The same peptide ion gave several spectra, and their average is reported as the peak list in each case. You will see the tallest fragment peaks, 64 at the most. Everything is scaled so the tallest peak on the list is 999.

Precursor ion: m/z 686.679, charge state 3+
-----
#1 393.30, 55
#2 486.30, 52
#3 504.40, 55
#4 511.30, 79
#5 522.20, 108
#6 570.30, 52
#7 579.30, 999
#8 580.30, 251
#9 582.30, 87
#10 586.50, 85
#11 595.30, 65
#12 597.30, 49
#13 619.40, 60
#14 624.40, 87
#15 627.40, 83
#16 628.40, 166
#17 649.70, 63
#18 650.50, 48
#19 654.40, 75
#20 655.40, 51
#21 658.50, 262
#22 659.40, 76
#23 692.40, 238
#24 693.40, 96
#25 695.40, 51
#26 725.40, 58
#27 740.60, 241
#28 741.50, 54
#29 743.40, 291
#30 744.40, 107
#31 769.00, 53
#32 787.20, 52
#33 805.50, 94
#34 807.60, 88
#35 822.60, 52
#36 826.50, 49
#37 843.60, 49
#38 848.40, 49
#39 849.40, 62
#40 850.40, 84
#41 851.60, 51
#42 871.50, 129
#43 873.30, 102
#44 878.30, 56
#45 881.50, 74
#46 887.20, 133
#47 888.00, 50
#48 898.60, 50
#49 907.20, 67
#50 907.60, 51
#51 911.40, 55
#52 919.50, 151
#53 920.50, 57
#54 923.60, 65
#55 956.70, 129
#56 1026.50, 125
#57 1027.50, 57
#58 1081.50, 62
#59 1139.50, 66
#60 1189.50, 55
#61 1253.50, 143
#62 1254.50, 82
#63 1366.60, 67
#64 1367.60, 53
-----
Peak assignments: 393.30 [y3+ +M[Oxidation]VK]; 522.20 [y4+ +E]; 579.30 [y5+ +G]; 692.40 [y6+ +L]; 805.50 [y7+ +L]; 919.50 [y8+ +N]; 658.50 [y12++]; 887.20 [y17++]; 486.30 [b4+]; 743.40 [b7+ +GEA]; 911.40 [b9+ +PA]; 1026.50 [b10+ +D]; 1139.50 [b11+ +I]; 570.30 [b11++]; 1253.50 [b12+ +N]; 627.40 [b12++]; 1366.60 [b13+ +L]; 740.60 [b14++ +L]; 769.00 [b15++ +G]; 956.70 [b18++ +EM[Oxidation]V]; 654.40 [b6-H2O+]; 725.40 [b7-H2O+]; 580.30 [y5+ M+1]; 693.40 [y6+ M+1]; 744.40 [b7+ M+1]; 920.50 [y8+ M+1]; 1027.50 [b10+ M+1]; 1254.50 [b12+ M+1]; 1367.60 [b13+ M+1]
Call: WVEAGEAPADINLLGEM[Oxidation]VK - firm
Calculated monoisotopic mass: 2057.0139 Da
Explained intensity: 64%
Bonds covered: 12 of 18

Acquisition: The sample analysed here came from Escherichia coli. Fragmentation = CID. Fragment tolerance: 0.5 m/z.